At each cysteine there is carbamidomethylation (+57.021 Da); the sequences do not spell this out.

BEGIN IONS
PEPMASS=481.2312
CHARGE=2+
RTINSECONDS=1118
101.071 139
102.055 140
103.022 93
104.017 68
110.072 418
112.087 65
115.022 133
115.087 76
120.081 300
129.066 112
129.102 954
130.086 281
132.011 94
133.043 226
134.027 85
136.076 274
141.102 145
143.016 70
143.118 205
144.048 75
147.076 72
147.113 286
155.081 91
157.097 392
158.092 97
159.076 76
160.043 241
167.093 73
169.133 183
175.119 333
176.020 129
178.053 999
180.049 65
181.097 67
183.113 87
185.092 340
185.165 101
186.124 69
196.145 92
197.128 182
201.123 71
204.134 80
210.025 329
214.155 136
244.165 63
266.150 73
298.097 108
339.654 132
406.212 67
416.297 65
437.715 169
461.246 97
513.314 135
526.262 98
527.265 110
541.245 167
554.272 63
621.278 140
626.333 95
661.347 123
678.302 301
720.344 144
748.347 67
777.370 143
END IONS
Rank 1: SPVHCSFK, 98%
PTMs: only the fixed ones | Elemental formula: C42H64N12O12S | Calculated mass: 960.4487 Da | Intensity explained: 38% | Cleavages seen: 5 of 7 | Source protein: VWFA domain-containing protein (BOX15_Mlig022224g1, A0A267GJ37) | Location: 2065-2072 | Precursor neutral mass: 960.448 Da | Residues whose order the peaks leave open: C5-F7
Labelled peaks: 147.113 y1 +K, 541.245 y4 +CSF, 678.302 y5 +H, 339.654 y5(2+), 777.370 y6 +V, 437.715 y7(2+) +P, 185.092 b2 +SP, 129.102 y1-H2O, 130.086 y1-NH3, 266.150 b3-H2O, 157.097 a2, 110.072 immonium H, 120.081 immonium F, 133.043 immonium C(cam)

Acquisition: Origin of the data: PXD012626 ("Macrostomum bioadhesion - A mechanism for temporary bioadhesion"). The sample was sourced from Macrostomum lignano. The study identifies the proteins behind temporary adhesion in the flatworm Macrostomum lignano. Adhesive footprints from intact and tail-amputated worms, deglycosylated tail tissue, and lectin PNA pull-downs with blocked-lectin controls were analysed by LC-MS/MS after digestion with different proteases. Experimental condition: strain: DV1; material: adhesive footprints. Peptides were generated by digestion with trypsin. The fragmentation method was HCD, and the measurements were made on Q Exactive.